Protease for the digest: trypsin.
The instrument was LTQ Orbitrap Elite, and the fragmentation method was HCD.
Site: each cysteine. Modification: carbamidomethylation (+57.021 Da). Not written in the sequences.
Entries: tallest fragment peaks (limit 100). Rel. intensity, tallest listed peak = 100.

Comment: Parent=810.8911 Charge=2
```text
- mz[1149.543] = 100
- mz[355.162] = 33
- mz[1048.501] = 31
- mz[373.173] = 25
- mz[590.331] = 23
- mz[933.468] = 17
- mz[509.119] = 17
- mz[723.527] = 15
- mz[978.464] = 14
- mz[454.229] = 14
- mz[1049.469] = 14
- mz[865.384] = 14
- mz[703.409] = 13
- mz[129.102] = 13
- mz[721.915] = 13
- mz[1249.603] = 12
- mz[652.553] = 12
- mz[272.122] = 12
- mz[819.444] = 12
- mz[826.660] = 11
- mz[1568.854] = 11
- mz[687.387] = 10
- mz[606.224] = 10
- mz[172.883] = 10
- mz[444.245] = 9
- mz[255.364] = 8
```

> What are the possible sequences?
VGDTVTDDDISNTIR - firm

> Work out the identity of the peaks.
a2+ = 129.102 | b3+ = 272.122 | b4-H2O+ = 355.162 | b4+ = 373.173 | b5-H2O+ = 454.229 | y5+ = 590.331 | y6+ = 703.409 | y8+ = 933.468 | y9+ = 1048.501 | y10+ = 1149.543